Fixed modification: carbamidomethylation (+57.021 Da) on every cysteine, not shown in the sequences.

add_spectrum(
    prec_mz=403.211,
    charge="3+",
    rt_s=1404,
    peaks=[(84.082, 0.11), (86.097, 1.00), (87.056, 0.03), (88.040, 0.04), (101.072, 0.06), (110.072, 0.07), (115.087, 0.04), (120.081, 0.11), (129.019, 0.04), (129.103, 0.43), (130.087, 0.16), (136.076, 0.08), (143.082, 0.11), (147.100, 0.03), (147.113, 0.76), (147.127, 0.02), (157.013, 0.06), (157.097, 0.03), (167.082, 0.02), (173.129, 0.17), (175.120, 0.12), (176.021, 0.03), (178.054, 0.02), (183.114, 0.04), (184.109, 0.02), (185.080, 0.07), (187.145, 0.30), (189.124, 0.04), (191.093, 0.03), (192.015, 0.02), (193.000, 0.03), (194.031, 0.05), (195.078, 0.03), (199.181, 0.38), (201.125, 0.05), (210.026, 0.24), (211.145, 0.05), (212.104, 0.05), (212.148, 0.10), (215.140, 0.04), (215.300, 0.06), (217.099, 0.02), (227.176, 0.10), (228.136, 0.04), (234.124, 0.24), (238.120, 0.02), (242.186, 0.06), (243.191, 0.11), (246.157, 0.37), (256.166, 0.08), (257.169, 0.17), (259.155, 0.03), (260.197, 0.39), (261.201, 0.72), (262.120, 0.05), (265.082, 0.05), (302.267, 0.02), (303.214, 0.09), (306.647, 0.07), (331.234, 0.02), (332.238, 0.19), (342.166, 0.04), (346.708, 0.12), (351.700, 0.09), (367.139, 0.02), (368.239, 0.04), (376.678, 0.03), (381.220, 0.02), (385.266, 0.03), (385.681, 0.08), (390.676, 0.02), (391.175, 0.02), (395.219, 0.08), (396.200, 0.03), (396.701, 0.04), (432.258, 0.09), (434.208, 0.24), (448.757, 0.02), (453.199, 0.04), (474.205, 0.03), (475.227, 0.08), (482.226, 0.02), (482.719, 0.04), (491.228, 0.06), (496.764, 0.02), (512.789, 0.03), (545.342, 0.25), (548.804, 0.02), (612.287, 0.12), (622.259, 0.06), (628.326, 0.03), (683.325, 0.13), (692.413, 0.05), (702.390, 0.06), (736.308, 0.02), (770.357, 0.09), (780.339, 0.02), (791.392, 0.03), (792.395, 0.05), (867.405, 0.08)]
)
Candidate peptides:
#1 LLNPSAHNDAR: high, 99%
PTMs: none
Molecular formula: C50H82N18O17
Explained intensity: 32%
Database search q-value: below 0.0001
Source protein: NADH dehydrogenase (Ubiquinone) (NDA, D7FPR2)
Measured neutral mass: 1206.611 Da
Peaks accounted for:
m/z 86.097: immonium L/I
m/z 199.181: a2
m/z 246.157: y2
m/z 434.208: y8 2+
m/z 683.325: y6
m/z 175.120: y1
m/z 612.287: y5
m/z 227.176: b2
m/z 770.357: y7
m/z 475.227: y4
m/z 385.681: y7 2+
m/z 867.405: y8
m/z 110.072: immonium H
m/z 306.647: y5 2+
m/z 491.228: y9 2+
m/z 622.259: internal PSAHND
m/z 482.719: y9-NH3 2+
m/z 88.040: immonium D
m/z 342.166: y6 2+
m/z 376.678: y7-H2O 2+
m/z 87.056: immonium N
m/z 367.139: internal HND
m/z 238.120: y4 2+
m/z 482.226: y9-H2O 2+

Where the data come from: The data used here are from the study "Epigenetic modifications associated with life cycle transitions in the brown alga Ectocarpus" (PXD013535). Material from Ectocarpus siliculosus was analysed. Protease used: trypsin. Instrument: Q Exactive HF-X; fragmentation: HCD.